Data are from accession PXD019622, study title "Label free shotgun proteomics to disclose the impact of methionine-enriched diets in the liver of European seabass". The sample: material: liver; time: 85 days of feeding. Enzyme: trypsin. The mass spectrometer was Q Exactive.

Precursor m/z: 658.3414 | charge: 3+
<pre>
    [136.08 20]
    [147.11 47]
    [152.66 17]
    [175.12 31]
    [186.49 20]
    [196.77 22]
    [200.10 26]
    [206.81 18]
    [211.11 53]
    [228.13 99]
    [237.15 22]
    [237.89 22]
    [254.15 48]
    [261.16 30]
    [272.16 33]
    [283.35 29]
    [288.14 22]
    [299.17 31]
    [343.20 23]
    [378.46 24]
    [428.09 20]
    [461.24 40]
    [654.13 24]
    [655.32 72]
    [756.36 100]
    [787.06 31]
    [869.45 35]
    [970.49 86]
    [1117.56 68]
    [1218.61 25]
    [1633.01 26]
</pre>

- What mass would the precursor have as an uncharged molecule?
  By the relation M = (m/z − 1.00728) × 3, M is 1972.002 Da.

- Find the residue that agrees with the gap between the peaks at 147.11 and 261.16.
  The gap equals 114.05 and corresponds to asparagine (N), which has a residue mass of 114.04.

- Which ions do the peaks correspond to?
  {"y1": 147.11, "y2": 261.16, "y4": 461.24, "y6": 655.32, "y7": 756.36, "y8": 869.45, "y9": 970.49, "y10": 1117.56, "y11": 1218.61, "b2": 228.13, "b3": 299.17, "b2-NH3": 211.11, "QA internal": 200.10, "ASL-H2O internal": 254.15, "ASL internal": 272.16, "ASLA internal": 343.20}

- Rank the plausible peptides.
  {"VQASLAANTFTITGHAENK": "near certain, 99%"}

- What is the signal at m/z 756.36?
  m/z: 756.36 | Ion: y7 | Description: the last 7 residues (TGHAENK), charge 1+

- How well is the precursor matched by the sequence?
  The theoretical value, m/z 658.3411, yields a relative error of +0.5 ppm.

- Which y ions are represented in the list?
  y1, y2, y4, y6, y7, y8, y9, y10 and y11.

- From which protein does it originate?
  Transcription factor BTF3 (LOC127376640, A0A8C4F4N3), residues 86 to 104.